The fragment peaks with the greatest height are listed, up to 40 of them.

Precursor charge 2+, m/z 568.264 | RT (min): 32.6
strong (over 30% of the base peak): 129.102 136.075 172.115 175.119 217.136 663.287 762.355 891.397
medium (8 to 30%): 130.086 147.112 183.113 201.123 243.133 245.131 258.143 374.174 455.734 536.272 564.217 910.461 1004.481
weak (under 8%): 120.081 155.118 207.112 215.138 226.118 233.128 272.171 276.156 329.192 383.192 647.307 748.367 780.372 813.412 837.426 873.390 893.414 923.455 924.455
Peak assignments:
| m/z | ion |
|---|---|
| 175.119 | y1 |
| 564.217 | y4 |
| 663.287 | y5 |
| 762.355 | y6 |
| 891.397 | y7 |
| 1004.481 | y8 |
| 245.131 | b2 |
| 374.174 | b3 |
| 873.390 | y7-18 |
| 217.136 | a2 |
| 215.138 | internal-IE-28 |
| 243.133 | internal-IE |
First choice: MIEVVC(cam)NDR
Assignment confidence: 99%
Elemental formula: C45H78N14O16S2; Calculated monoisotopic mass: 1134.5162 Da; Share of listed intensity explained: 52%; Bonds covered: 6 of 8; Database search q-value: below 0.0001; Measured neutral mass: 1134.513 Da; Order not fixed by the main ion series: C6-D8

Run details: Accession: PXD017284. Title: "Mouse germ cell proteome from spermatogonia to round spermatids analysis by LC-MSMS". Sample source (organism): Mus musculus. Conditions of this sample: material: male germ cells; time: round spermatids; fraction: fraction 1. The protease here was trypsin. Instrument: Q Exactive HF (fragmentation by HCD).